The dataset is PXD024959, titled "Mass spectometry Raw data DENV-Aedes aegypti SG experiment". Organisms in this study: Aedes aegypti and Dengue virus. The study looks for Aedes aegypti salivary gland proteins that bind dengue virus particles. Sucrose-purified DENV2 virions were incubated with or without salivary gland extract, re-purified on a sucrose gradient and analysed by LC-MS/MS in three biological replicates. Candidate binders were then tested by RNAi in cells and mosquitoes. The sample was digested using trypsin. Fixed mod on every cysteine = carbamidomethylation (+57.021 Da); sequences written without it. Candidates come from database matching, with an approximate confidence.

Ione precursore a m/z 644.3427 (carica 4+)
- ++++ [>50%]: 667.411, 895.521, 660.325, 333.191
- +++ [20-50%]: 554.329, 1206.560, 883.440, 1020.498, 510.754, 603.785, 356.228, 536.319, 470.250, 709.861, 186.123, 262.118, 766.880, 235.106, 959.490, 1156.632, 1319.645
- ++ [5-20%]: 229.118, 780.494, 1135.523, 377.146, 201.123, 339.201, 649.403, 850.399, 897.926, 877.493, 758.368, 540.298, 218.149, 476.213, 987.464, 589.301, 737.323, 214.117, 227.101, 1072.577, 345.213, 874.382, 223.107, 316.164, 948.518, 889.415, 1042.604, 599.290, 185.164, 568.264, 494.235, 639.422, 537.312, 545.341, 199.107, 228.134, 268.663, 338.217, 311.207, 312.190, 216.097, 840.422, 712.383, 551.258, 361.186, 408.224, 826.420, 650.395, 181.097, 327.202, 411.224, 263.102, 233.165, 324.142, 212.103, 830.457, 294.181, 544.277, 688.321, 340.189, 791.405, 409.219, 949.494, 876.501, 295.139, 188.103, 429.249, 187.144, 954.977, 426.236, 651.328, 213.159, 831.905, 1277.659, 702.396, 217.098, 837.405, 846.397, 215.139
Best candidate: KLNPTILDFNIVADHGNLEHWK
How sure: 95%
Modifications: none
Molecular formula: C118H180N32O33
Precursor mass error: +1.0 ppm
Matched intensity: 64%
Bonds covered: 16 of 21
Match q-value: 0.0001
Residues whose order the peaks leave open: K1-N3, P4-T5, I11-V12, W21-K22
Assigned peaks: {"181.10": "internal-PT-H2O", "185.16": "internal-IV-CO", "187.14": "internal-TI-CO", "199.11": "internal-PT", "201.12": "internal-LD-CO", "212.10": "internal-NP", "213.16": "internal-IV", "215.14": "internal-TI", "228.13": "internal-LN", "229.12": "internal-LD", "235.11": "internal-DF-CO", "262.12": "internal-FN", "263.10": "internal-DF", "268.66": "b5-H2O 2+", "294.18": "internal-PTI-H2O", "312.19": "internal-PTI", "316.16": "y2-NH3", "324.14": "internal-HW", "327.20": "internal-NIV", "333.19": "y2", "338.22": "b3-H2O", "339.20": "b3-NH3", "356.23": "b3", "377.15": "internal-DFN", "426.24": "internal-LNPT", "470.25": "y3", "494.24": "internal-NLEH", "510.75": "y8 2+", "536.32": "b5-H2O", "540.30": "internal-PTILD", "554.33": "b5", "568.26": "y9 2+", "599.29": "y4", "603.79": "y10 2+", "649.40": "b6-H2O", "667.41": "b6", "709.86": "y12 2+", "712.38": "y5", "758.37": "y13-NH3 2+", "766.88": "y13 2+", "780.49": "b7", "826.42": "y6", "831.91": "y14-NH3 2+", "840.42": "y14 2+", "883.44": "y7", "889.42": "y15-NH3 2+", "895.52": "b8", "897.93": "y15 2+", "1020.50": "y8", "1135.52": "y9", "1156.63": "b10", "1206.56": "y10"}